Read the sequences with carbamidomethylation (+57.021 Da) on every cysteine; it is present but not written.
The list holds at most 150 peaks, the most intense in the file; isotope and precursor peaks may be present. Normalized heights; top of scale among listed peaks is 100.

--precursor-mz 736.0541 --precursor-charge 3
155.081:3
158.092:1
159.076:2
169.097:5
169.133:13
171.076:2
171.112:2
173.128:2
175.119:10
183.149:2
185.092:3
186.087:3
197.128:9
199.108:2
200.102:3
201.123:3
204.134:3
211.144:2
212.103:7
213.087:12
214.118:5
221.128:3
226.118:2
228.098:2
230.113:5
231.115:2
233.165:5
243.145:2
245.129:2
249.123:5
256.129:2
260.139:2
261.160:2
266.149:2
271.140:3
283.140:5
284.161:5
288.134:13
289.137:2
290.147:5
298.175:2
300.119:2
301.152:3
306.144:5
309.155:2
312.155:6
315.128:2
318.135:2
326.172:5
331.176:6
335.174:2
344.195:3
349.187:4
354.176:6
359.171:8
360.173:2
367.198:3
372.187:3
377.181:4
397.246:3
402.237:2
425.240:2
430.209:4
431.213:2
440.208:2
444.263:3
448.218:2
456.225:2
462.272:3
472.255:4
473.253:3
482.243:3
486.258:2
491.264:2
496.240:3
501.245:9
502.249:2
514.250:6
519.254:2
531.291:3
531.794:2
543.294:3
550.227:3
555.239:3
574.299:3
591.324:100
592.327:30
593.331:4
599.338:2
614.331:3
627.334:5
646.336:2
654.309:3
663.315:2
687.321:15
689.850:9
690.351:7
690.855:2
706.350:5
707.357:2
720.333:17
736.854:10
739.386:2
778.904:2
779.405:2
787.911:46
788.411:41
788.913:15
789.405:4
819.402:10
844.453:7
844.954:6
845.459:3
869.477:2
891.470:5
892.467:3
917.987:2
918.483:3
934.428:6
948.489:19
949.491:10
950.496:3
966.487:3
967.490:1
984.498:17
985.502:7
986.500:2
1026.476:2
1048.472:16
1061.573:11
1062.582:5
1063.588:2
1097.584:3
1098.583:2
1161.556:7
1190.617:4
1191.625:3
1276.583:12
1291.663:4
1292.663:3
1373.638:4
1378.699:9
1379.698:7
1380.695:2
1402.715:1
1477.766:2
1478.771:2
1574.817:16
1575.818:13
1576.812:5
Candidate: AAAGTFIPVSTELGGKDPGYVR
Assignment confidence: very high
Other possibilities: -
Modifications: none
Formula: C99H156N26O31
Precursor error: -1.1 ppm
Order not shown by the fragments: G15-K16, P18-V21
Labelled peaks:
155.081	PG internal
158.092	y1-NH3+
159.076	GT internal
171.112	LG internal
175.119	y1+
183.149	IP-CO internal
185.092	DP-CO internal
200.102	AAG internal
211.144	IP internal
212.103	AGT-H2O internal
213.087	DP internal
214.118	b3+
221.128	TF-CO internal
230.113	AGT internal
231.115	TF-H2O internal
233.165	FI-CO internal
243.145	a4+
249.123	TF internal
261.160	FI internal
266.149	PVS-H2O internal
271.140	b4+
284.161	PVS internal
288.134	GTF-H2O internal
289.137	GTF-H2O internal M+1
301.152	GKD internal
306.144	GTF internal
344.195	a5+
354.176	b5-H2O+
372.187	b5+
377.181	AGTF internal
397.246	IPVS internal
431.213	STEL internal
491.264	a6+
501.245	b6-H2O+
502.249	b6-H2O+ M+1
514.250	PVSTE internal
519.254	b6+
531.291	y10++
531.794	y10++ M+1
574.299	y5-NH3+
591.324	y5+
592.327	y5+ M+1
593.331	y5+ M+2
614.331	b7-H2O+
627.334	PVSTEL internal
646.336	y12++
689.850	y13++
690.351	y13++ M+1
690.855	y13++ M+2
706.350	y6+
707.357	y6+ M+1
739.386	y14++
778.904	y15-H2O++
779.405	y15-NH3++
787.911	y15++
788.411	y15++ M+1
788.913	y15++ M+2
844.453	y16++
844.954	y16++ M+1
845.459	y16++ M+2
891.470	y8+
892.467	y8+ M+1
917.987	y17++
918.483	y17++ M+1
948.489	y9+
949.491	y9+ M+1
950.496	y9+ M+2
1061.573	y10+
1062.582	y10+ M+1
1063.588	y10+ M+2
1190.617	y11+
1191.625	y11+ M+1
1291.663	y12+
1292.663	y12+ M+1
1378.699	y13+
1379.698	y13+ M+1
1380.695	y13+ M+2
1477.766	y14+
1478.771	y14+ M+1
1574.817	y15+
1575.818	y15+ M+1
1576.812	y15+ M+2
Apparently also in the isolation window: VPDINDVGLMEDR, charge 2, m/z 736.86; its peaks: b2+ 197.128, y2+ 290.147, b3+ 312.155, b4+ 425.240, y4+ 550.227, b6+ 654.309, y5+ 663.315, y6+ 720.333, y7+ 819.402, y8+ 934.428, y9+ 1048.472, y10+ 1161.556, y11+ 1276.583, y12+ 1373.638

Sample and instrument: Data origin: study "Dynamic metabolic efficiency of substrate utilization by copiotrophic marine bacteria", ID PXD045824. The study covers Alteromonas macleodii and Ruegeria pomeroyi DSS-3. The sample: strain: DSS-3; material: cells; medium: glucose + acetate. The digesting enzyme was trypsin. Measured on Orbitrap Fusion.